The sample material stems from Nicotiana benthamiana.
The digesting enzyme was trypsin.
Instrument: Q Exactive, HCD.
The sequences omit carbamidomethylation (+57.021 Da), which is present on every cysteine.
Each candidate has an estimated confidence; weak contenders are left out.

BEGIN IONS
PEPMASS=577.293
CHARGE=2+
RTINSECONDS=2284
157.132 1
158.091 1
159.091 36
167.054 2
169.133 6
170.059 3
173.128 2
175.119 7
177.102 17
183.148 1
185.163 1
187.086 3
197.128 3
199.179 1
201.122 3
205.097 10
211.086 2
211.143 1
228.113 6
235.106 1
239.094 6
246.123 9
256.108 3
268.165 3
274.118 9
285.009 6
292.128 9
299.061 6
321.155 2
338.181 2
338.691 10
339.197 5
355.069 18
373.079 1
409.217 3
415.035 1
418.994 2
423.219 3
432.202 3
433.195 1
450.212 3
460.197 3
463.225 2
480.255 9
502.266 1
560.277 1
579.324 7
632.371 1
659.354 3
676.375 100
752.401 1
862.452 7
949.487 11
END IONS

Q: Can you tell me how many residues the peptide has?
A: A total of 10 residues.

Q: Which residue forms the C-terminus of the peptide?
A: R, that is, arginine.

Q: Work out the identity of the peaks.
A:
175.119  y1+ +R
338.181  y2+ +Y
409.217  y3+ +A
480.255  y4+ +A
579.324  y5+ +V
676.375  y6+ +P
338.691  y6++
862.452  y7+ +W
949.487  y8+ +S
205.097  b2+ +GF
292.128  b3+ +S
158.091  y1-NH3+
321.155  y2-NH3+
463.225  y4-NH3+
659.354  y6-NH3+
423.219  y7-NH3++
187.086  b2-H2O+
274.118  b3-H2O+
460.197  b4-H2O+
177.102  a2+
169.133  int PV-CO
197.128  int PV
235.106  int FS
268.165  int PVA
502.266  int PVAAY
159.091  immonium W

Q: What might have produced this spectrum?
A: {"GFSWPVAAYR": "99%"}

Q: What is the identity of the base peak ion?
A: For m/z 676.375, the assignment is y6+: the last 6 residues (PVAAYR), charge 1+.

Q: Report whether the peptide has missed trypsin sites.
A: Missed sites: 0.